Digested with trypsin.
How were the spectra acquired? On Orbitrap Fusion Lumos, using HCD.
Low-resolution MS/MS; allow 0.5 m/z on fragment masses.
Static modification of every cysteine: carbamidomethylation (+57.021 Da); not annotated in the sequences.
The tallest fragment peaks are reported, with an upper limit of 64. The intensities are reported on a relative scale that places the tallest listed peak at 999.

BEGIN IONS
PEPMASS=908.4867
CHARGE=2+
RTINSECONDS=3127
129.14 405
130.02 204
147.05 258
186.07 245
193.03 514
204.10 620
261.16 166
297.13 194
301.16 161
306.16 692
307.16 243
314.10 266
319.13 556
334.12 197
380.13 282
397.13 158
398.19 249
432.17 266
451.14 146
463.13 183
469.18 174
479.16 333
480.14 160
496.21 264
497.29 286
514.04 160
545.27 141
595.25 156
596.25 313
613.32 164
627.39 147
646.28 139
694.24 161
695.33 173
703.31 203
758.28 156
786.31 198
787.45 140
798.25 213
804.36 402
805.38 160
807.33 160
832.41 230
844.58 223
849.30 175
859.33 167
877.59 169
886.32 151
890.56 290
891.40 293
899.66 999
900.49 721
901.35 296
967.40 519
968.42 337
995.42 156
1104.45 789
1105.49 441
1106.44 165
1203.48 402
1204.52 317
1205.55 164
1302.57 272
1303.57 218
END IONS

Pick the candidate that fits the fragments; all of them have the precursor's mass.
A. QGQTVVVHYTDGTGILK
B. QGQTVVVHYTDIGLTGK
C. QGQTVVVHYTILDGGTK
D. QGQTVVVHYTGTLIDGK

QGQTVVVHYTGTLIDGK, candidate D. Matching b and y ions: 14 for A, 15 for B, 13 for C and 19 for D.

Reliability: 99%
Ion assignments:
precursor-H2O++	899.66
y10+	1104.45
y2+	204.10
y3+	319.13
y9+	967.40
y10+ 13C	1105.49
y11+	1203.48
y8+	804.36
y9+ 13C	968.42
y11+ 13C	1204.52
b6-NH3+	596.25
y12+	1302.57
y4+	432.17
b3+	314.10
b5-H2O+	496.21
y1+	147.05
b4-NH3+	398.19
b2+ or y2-H2O+	186.07
b8-NH3+	832.41
y16++	844.58
y12+ 13C	1303.57
y7+	703.31
b3-NH3+	297.13
b8+	849.30
b7-NH3+	695.33
b6+	613.32
b7-H2O+	694.24
y3-H2O+	301.16
b5+	514.04
y8+ 13C	805.38
b4-H2O+	397.13
b6-H2O+	595.25
b9-NH3+	995.42
y5+	545.27
y6+	646.28